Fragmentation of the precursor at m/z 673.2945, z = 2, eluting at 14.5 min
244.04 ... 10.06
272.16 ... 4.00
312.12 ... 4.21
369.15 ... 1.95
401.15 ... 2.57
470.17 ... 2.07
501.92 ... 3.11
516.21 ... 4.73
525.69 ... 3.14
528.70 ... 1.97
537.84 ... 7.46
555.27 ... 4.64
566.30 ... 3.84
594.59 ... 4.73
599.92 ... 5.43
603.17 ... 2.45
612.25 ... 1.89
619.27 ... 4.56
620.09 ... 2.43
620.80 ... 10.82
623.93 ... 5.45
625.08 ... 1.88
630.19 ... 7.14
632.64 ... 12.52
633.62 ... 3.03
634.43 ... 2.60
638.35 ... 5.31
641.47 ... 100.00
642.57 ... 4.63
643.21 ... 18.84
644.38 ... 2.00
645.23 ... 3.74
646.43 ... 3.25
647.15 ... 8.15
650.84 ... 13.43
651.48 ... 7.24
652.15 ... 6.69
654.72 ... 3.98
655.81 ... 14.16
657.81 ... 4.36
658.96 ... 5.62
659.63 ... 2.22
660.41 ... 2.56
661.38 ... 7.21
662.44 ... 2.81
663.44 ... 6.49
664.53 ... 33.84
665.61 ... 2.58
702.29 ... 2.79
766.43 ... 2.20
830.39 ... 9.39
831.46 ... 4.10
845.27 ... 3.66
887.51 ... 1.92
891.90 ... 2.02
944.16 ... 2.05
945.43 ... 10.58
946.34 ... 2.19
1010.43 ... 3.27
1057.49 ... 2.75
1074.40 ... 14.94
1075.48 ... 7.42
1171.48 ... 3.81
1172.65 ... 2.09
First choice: (+57.02)-TLEDQM(+15.99)NEHR, fair, 80%
Assigned peaks: 244.04 a2; 272.16 b2; 312.12 y2; 401.15 b3; 516.21 b4; 555.27 y4; 664.53 prec-H2O 2+; 702.29 y5; 830.39 y6; 831.46 y6 13C; 887.51 b7-H2O; 945.43 y7; 946.34 y7 13C; 1057.49 y8-NH3; 1074.40 y8; 1075.48 y8 13C; 1171.48 b9; 1172.65 b9 13C

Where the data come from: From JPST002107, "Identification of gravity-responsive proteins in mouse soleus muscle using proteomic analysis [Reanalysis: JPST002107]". Material from Mus musculus was analysed. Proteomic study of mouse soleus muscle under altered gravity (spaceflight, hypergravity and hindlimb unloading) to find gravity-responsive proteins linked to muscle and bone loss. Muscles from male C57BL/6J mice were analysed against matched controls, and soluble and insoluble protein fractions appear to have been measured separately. Soleus muscle proteins, apparently split into soluble and insoluble fractions, tryptic digestion, LC-MS/MS data-dependent acquisition on LTQ Orbitrap Elite; Mascot search against UniProt, 1% FDR; label-free quantification in Progenesis. Sample details: strain: C57BL/6J; material: soleus muscle; treatment: hindlimb unloading. Cleavage enzyme: trypsin. The mass spectrometer used for acquisition was LTQ Orbitrap Elite. Low-resolution MS/MS; allow 0.5 m/z on fragment masses.